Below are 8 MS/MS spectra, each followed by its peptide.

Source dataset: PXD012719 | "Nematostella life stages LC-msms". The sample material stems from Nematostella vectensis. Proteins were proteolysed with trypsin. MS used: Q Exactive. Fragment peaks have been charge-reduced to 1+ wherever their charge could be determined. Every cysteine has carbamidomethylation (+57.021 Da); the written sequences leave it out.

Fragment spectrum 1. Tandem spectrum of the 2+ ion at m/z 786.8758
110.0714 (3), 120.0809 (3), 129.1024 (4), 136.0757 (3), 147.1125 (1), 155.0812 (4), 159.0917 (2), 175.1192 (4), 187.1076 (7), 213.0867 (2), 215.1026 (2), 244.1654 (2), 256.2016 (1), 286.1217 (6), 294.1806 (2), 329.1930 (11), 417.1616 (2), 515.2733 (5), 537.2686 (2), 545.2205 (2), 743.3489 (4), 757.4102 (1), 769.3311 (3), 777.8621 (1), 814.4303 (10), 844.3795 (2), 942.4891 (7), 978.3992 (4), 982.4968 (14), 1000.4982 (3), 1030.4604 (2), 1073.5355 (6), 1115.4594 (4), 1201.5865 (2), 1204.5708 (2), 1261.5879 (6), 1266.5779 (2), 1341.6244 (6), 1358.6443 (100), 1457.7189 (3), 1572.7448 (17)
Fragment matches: 175.1192 is y1 +R | 329.1930 is y3 +PG | 515.2733 is y4 +W | 757.4102 is y7 +GGK | 814.4303 is y8 +G | 942.4891 is y9 +Q | 1073.5355 is y10 +M | 537.2686 is y10^2 | 1204.5708 is y11 +M | 1261.5879 is y12 +G | 1358.6443 is y13 +P | 1457.7189 is y14 +V | 215.1026 is b2 +DV | 187.1076 is a2 | 777.8621 is prec-18^2 | 1572.7448 is prec | 155.0812 is int PG | 286.1217 is int PGM | 417.1616 is int PGMM | 545.2205 is int PGMMQ | 159.0917 is immonium W
Call: DVPGMMQGGGKWPGR 0.99
Precursor error: +2.1 ppm; Intensity explained: 75%; Taxon: Nematostella vectensis

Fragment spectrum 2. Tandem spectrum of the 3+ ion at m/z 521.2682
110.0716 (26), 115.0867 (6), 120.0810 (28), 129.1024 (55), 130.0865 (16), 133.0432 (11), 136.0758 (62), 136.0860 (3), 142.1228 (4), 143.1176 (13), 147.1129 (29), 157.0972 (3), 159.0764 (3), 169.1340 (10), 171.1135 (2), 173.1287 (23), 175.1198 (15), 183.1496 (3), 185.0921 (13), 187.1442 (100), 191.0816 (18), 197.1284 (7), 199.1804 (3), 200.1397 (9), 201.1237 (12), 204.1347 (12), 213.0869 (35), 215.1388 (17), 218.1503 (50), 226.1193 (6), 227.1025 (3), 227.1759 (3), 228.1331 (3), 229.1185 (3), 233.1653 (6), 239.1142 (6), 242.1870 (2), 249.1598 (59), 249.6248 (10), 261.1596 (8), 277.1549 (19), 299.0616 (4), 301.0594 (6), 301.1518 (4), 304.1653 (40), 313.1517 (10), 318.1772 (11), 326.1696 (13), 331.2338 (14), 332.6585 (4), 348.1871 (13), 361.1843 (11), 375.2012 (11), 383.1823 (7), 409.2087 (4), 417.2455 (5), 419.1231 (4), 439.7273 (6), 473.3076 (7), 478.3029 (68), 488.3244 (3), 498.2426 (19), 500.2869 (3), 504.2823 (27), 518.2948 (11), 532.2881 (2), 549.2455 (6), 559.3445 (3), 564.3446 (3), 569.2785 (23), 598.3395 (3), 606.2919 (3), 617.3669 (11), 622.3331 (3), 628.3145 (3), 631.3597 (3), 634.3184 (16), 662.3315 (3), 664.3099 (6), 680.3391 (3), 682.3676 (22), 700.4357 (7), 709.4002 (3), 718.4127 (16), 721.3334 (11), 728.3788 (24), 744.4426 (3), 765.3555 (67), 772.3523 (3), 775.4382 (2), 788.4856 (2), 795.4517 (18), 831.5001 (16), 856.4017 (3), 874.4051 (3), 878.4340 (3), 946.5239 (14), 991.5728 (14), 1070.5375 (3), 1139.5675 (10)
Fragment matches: 147.1129 is y1 +K | 204.1347 is y2 +G | 348.1871 is y4 +GS | 504.2823 is y6 +GV | 664.3099 is y7 +C | 332.6585 is y7^2 | 721.3334 is y8 +G | 242.1870 is b2 +KL | 728.3788 is b6 | 129.1024 is y1-18 | 130.0865 is y1-17 | 133.0432 is immonium C(cam)
Call: KLEELDLGCGVGSGK 0.90
Precursor error: +0.6 ppm; Intensity explained: 16%; Taxon: Nematostella vectensis

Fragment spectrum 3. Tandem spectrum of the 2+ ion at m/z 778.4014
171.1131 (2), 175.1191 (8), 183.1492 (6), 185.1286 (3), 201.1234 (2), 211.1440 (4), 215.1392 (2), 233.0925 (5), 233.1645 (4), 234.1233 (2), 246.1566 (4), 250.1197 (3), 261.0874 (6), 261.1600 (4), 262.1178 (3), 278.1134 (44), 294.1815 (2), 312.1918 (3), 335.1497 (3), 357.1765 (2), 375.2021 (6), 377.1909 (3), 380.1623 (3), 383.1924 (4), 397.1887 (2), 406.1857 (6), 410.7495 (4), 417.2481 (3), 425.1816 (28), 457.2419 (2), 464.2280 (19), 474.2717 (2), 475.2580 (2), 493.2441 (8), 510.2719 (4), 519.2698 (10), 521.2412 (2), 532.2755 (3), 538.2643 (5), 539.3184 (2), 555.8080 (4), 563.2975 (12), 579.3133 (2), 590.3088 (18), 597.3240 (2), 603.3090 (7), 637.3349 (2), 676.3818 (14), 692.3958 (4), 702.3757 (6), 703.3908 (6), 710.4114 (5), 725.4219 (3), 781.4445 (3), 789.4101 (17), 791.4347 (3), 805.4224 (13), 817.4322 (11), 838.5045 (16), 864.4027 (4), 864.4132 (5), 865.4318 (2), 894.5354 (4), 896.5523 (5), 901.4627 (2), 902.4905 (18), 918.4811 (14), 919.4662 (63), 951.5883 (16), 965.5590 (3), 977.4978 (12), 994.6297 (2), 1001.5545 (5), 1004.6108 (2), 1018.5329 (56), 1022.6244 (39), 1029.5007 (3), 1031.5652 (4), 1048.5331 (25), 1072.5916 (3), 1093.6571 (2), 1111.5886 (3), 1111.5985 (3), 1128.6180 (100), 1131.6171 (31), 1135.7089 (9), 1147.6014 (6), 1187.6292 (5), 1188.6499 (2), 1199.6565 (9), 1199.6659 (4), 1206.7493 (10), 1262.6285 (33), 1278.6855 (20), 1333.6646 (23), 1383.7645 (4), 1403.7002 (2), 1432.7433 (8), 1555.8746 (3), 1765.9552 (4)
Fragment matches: 175.1191 is y1 +R | 246.1566 is y2 +A | 464.2280 is y4 +SM | 563.2975 is y5 +V | 676.3818 is y6 +L | 805.4224 is y7 +E | 919.4662 is y8 +N | 1018.5329 is y9 +V | 1131.6171 is y10 +L | 1278.6855 is y11 +F | 278.1134 is b2 +YN | 425.1816 is b3 +F | 538.2643 is b4 +L | 637.3349 is b5 +V | 901.4627 is y8-18 | 261.0874 is b2-17 | 521.2412 is b4-17 | 250.1197 is a2 | 397.1887 is a3 | 510.2719 is a4 | 357.1765 is int NEL | 375.2021 is int NFL | 474.2717 is int NFLV
Call: YNFLVNELVSMAR 0.99
Precursor error: +1.2 ppm; Intensity explained: 36%

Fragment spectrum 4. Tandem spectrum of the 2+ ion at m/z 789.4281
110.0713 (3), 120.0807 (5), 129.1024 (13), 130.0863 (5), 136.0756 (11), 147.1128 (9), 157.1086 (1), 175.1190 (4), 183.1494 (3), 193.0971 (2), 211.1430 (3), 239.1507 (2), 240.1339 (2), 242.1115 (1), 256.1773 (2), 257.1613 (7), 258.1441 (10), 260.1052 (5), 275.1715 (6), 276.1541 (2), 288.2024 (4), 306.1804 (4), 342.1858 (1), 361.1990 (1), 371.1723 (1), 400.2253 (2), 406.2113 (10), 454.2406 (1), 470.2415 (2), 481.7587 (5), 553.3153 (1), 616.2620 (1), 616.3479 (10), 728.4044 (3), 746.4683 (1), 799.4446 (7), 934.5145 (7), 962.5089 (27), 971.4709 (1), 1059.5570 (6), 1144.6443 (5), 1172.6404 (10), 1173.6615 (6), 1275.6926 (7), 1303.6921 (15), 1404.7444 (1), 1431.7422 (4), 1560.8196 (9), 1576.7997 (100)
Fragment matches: 147.1128 is y1 +K | 275.1715 is y2 +Q | 406.2113 is y3 +M | 616.3479 is y5 +PL | 256.1773 is b2 +RV | 728.4044 is b6 | 799.4446 is b7 +A | 400.2253 is b7^2 | 962.5089 is b8 +Y | 481.7587 is b8^2 | 1059.5570 is b9 +P | 1172.6404 is b10 +L | 1303.6921 is b11 +M | 1431.7422 is b12 +Q | 129.1024 is y1-18 | 130.0863 is y1-17 | 257.1613 is y2-18 | 258.1441 is y2-17 | 239.1507 is b2-17 | 934.5145 is a8 | 1144.6443 is a10 | 1275.6926 is a11 | 183.1494 is int PL-28 | 211.1430 is int PL | 260.1052 is int MQ | 342.1858 is int PLM | 470.2415 is int PLMQ | 120.0807 is immonium F | 136.0756 is immonium Y
Call: RVPFVEAYPLMQK 0.99
Precursor error: -1.2 ppm; Intensity explained: 58%; Taxon: Nematostella vectensis

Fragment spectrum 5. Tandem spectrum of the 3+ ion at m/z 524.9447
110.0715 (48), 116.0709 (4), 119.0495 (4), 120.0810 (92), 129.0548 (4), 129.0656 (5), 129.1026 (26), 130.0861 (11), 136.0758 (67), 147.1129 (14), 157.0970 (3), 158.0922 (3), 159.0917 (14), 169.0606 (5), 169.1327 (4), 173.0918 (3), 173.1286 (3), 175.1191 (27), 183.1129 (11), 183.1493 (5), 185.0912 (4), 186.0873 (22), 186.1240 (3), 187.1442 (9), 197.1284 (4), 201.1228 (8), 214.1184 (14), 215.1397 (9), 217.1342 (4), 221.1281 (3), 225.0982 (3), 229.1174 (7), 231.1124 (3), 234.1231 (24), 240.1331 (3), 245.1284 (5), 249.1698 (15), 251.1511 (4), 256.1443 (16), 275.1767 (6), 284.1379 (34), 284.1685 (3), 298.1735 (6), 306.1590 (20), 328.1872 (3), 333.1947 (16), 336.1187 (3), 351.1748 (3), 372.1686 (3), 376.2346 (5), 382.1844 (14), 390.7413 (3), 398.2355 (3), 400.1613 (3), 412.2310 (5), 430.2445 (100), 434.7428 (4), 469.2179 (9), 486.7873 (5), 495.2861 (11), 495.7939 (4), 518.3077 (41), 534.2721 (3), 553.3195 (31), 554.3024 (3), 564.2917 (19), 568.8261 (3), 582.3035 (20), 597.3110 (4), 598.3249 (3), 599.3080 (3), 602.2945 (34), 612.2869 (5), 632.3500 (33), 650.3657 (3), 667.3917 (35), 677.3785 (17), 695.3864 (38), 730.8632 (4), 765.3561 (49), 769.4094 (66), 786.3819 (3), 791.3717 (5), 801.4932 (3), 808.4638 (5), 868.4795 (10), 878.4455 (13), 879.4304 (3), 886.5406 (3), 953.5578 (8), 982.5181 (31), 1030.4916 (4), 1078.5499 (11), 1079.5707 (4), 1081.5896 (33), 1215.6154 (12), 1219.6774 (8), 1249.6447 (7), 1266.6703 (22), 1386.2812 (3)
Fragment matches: 147.1129 is y1 +K | 333.1947 is y2 +W | 430.2445 is y3 +P | 602.2945 is y5 +GD | 765.3561 is y6 +Y | 878.4455 is y7 +L | 1078.5499 is y9 +SL | 1215.6154 is y10 +H | 582.3035 is b5 | 695.3864 is b6 +L | 808.4638 is b7 +L | 129.1026 is y1-18 | 130.0861 is y1-17 | 412.2310 is y3-18 | 599.3080 is y10-18^2 | 564.2917 is b5-18 | 677.3785 is b6-18 | 183.1493 is a2 | 667.3917 is a6 | 173.1286 is int SL-28 | 183.1129 is int SL-18 | 201.1228 is int SL | 217.1342 is int PF-28 | 225.0982 is int HS | 245.1284 is int PF | 256.1443 is int PW-28 | 284.1379 is int PW | 336.1187 is int YGD | 372.1686 is int FHS | 382.1844 is int PFH | 469.2179 is int PFHS | 110.0715 is immonium H | 120.0810 is immonium F | 136.0758 is immonium Y | 159.0917 is immonium W
Call: LPFHSLLYGDPWK 0.99
Precursor error: -0.9 ppm; Intensity explained: 56%; Taxon: Nematostella vectensis

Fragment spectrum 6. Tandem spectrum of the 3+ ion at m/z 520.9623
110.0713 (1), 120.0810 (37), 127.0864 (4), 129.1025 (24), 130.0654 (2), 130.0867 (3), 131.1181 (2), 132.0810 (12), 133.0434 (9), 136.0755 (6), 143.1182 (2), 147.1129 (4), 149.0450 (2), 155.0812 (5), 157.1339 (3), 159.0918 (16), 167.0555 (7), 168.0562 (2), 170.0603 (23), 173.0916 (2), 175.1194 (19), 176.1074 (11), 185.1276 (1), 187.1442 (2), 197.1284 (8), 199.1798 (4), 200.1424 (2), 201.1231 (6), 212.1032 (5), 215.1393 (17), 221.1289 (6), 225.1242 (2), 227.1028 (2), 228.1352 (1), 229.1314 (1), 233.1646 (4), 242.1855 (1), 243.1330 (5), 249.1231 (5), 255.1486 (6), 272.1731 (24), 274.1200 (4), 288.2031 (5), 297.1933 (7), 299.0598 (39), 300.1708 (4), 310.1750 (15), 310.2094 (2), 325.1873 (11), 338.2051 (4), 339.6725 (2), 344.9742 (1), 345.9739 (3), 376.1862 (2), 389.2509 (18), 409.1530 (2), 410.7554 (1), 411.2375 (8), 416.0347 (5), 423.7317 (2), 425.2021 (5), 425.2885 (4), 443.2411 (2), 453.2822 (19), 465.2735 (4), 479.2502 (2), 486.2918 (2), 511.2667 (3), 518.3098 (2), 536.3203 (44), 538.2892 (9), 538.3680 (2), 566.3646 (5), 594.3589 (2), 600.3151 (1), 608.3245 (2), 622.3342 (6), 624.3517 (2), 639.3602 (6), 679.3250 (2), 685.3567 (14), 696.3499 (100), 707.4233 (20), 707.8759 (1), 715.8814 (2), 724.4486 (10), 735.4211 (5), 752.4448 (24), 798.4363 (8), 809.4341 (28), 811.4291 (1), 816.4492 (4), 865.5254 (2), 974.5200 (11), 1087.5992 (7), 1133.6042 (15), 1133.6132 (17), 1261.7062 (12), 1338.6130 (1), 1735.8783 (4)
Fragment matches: 175.1194 is y1 +R | 288.2031 is y2 +I | 389.2509 is y3 +T | 536.3203 is y4 +F | 696.3499 is y5 +C | 809.4341 is y6 +I | 1133.6132 is y10 | 1261.7062 is y11 +K | 300.1708 is b2 +WL | 639.3602 is b6 | 752.4448 is b7 +I | 865.5254 is b8 +I | 518.3098 is y4-18 | 679.3250 is y5-17 | 339.6725 is y5-18^2 | 411.2375 is b3-17 | 622.3342 is b6-17 | 735.4211 is b7-17 | 272.1731 is a2 | 724.4486 is a7 | 127.0864 is int PG-28 | 155.0812 is int PG | 187.1442 is int TI-28 | 197.1284 is int TI-18 | 212.1032 is int PGG | 215.1393 is int TI | 221.1289 is int FT-28 | 228.1352 is int GGI | 242.1855 is int LK | 249.1231 is int FT | 274.1200 is int IC | 325.1873 is int PGGI | 409.1530 is int CFT | 120.0810 is immonium F | 133.0434 is immonium C(cam) | 159.0918 is immonium W
Call: WLKPGGIICFTIR 0.99
Precursor error: +0.3 ppm; Intensity explained: 56%; Taxon: Nematostella vectensis

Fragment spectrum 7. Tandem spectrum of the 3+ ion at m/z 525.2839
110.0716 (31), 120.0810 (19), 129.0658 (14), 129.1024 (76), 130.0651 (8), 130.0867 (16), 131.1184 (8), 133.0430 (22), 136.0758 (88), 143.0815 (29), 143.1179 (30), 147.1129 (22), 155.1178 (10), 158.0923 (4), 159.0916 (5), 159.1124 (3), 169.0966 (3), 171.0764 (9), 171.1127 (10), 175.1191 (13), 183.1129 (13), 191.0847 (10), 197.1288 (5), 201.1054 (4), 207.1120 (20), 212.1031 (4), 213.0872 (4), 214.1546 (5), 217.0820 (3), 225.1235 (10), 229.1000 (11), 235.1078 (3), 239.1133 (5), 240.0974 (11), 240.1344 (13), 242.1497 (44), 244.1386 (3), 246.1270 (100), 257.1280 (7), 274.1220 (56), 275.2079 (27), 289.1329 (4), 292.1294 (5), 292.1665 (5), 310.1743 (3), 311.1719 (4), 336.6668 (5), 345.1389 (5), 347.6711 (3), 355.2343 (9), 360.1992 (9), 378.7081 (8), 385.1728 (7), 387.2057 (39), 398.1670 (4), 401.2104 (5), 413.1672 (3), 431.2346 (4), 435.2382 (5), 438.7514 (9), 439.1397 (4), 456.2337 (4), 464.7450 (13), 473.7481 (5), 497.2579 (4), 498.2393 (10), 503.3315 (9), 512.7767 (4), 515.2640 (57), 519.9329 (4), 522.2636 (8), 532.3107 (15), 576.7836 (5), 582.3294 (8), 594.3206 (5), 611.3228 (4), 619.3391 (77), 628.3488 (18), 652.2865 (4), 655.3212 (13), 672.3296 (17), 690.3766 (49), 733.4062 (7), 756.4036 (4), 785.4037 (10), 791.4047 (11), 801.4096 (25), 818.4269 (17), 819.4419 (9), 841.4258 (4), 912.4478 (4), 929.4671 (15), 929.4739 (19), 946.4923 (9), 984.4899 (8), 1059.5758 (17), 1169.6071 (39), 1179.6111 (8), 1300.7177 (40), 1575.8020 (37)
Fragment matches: 147.1129 is y1 +K | 275.2079 is y2 +K | 532.3107 is y5 +GAE | 619.3391 is y6 +S | 310.1743 is y6^2 | 690.3766 is y7 +A | 818.4269 is y8 +Q | 946.4923 is y9 +Q | 473.7481 is y9^2 | 1059.5758 is y10 +I | 594.3206 is y11^2 +Q | 1300.7177 is y12 +L | 274.1220 is b2 +CL | 387.2057 is b3 +L | 515.2640 is b4 +Q | 628.3488 is b5 +I | 756.4036 is b6 +Q | 129.1024 is y1-18 | 130.0867 is y1-17 | 801.4096 is y8-17 | 401.2104 is y8-17^2 | 929.4671 is y9-17 | 464.7450 is y9-18^2 | 497.2579 is b4-18 | 498.2393 is b4-17 | 611.3228 is b5-17 | 133.0430 is a1 | 246.1270 is a2 | 129.0658 is int GA | 214.1546 is int LQ-28 | 242.1497 is int LQ | 345.1389 is int SGAE | 355.2343 is int LLQ
Call: CLLQIQQASGAEKK 0.99
Precursor error: +0.3 ppm; Intensity explained: 54%; Taxon: Nematostella vectensis

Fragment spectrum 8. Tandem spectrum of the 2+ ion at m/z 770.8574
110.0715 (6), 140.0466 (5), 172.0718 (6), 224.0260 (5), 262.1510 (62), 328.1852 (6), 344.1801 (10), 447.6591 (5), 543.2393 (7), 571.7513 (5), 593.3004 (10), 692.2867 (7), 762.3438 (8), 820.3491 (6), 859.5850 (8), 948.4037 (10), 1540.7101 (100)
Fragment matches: 262.1510 is y2 +SR | 692.2867 is y8 | 820.3491 is y9 +Q | 948.4037 is y10 +Q | 543.2393 is y11^2 +H | 571.7513 is y12^2 +G | 328.1852 is b3 +VDI | 593.3004 is b6 +AGH | 762.3438 is prec-17^2 | 1540.7101 is prec | 172.0718 is int GGG | 110.0715 is immonium H
Call: VDIAGHQQGGGGSDSR 0.90
Precursor error: -1.5 ppm; Intensity explained: 88%; Taxon: Nematostella vectensis